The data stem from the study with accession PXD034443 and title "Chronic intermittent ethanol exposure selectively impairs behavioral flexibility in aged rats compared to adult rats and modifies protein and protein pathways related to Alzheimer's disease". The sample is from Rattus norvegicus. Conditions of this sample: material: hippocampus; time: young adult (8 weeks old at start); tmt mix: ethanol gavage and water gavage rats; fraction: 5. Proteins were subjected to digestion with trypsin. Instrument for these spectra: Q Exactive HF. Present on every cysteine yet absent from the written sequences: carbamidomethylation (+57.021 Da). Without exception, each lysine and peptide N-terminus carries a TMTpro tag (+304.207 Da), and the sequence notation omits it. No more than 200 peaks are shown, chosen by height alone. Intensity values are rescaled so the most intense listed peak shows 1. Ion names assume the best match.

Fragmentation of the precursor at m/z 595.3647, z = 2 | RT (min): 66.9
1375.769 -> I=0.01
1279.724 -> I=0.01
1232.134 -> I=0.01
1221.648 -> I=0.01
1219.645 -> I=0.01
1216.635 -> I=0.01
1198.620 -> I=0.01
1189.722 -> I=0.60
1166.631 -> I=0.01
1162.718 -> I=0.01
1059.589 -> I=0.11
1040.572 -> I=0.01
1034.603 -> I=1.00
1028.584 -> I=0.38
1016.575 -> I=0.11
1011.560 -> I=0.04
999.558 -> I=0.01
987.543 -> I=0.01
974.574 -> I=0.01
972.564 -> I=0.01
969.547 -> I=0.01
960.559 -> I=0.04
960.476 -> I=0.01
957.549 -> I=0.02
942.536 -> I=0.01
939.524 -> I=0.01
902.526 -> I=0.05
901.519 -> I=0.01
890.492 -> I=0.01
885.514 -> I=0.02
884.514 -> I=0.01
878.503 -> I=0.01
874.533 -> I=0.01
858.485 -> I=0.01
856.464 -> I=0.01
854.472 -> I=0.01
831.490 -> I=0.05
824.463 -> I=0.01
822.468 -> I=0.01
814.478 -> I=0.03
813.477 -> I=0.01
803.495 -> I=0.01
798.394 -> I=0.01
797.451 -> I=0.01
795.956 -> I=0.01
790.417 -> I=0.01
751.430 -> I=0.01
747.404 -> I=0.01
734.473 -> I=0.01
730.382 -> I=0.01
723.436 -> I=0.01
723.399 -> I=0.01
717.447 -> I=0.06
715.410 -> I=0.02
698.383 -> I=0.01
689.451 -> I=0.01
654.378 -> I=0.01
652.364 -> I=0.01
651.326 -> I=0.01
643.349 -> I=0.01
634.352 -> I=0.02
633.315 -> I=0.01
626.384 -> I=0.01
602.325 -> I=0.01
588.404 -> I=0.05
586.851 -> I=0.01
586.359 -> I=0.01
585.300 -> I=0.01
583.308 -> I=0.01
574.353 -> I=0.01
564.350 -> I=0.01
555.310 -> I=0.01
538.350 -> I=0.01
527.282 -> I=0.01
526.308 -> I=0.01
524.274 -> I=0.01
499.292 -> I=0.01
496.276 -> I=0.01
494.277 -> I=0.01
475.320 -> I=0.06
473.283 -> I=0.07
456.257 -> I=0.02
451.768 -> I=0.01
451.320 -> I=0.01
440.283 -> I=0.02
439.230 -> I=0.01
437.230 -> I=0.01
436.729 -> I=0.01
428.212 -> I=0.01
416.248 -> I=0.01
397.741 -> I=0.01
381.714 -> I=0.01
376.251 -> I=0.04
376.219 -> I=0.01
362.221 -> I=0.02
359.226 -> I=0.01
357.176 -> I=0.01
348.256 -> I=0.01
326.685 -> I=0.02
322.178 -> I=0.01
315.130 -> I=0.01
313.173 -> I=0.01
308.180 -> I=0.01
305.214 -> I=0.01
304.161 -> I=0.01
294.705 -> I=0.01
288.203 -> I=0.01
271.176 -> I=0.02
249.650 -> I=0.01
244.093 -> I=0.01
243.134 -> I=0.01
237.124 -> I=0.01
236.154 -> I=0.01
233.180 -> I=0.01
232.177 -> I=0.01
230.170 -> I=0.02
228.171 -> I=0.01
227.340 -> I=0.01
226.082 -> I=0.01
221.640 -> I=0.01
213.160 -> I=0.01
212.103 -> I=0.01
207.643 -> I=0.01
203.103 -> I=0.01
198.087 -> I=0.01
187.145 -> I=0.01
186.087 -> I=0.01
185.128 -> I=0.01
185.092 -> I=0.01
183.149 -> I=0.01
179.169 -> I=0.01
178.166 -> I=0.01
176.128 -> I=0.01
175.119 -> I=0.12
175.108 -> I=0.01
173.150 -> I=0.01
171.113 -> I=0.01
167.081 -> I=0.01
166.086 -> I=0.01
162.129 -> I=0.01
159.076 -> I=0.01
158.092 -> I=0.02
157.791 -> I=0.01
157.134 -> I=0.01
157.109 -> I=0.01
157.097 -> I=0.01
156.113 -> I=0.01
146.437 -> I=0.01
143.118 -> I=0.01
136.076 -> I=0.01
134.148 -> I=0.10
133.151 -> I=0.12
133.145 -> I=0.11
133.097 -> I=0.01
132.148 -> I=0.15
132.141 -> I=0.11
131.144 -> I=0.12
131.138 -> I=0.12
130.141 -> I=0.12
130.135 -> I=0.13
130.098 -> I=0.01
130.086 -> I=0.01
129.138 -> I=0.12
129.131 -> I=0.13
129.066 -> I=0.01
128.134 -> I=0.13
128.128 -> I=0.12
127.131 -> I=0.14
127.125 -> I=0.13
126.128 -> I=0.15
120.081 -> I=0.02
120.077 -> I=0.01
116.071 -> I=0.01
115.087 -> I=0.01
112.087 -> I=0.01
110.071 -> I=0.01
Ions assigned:
mz,ion
175.119,y1+
288.203,y2+
473.283,y4+
602.325,y5+
715.410,y6+
814.478,y7+
376.251,b1+
475.320,b2+
588.404,b3+
717.447,b4+
831.490,b5+
902.526,b6+
157.109,y1-H2O+
158.092,y1-NH3+
271.176,y2-NH3+
456.257,y4-NH3+
585.300,y5-NH3+
698.383,y6-NH3+
797.451,y7-NH3+
813.477,b5-H2O+
884.514,b6-H2O+
348.256,a1+
689.451,a4+
803.495,a5+
874.533,a6+
586.359,p-H2O++
586.851,p-NH3++
1189.722,p+
112.087,imm(R-NH3)
305.214,cleaved tag
126.128,reporter ion
127.125,reporter ion
127.131,reporter ion
128.128,reporter ion
128.134,reporter ion
129.131,reporter ion
129.138,reporter ion
130.135,reporter ion
130.141,reporter ion
131.138,reporter ion
131.144,reporter ion
132.141,reporter ion
132.148,reporter ion
133.145,reporter ion
133.151,reporter ion
134.148,reporter ion
Proposed peptide: AVLENALR (0.99)
Mods: only the fixed ones; Precursor error: -0.2 ppm; Intensity explained: 58%; Backbone bonds with an ion: 7 of 7; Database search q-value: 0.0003; Taxon: Rattus norvegicus; Stretches of unproven order: none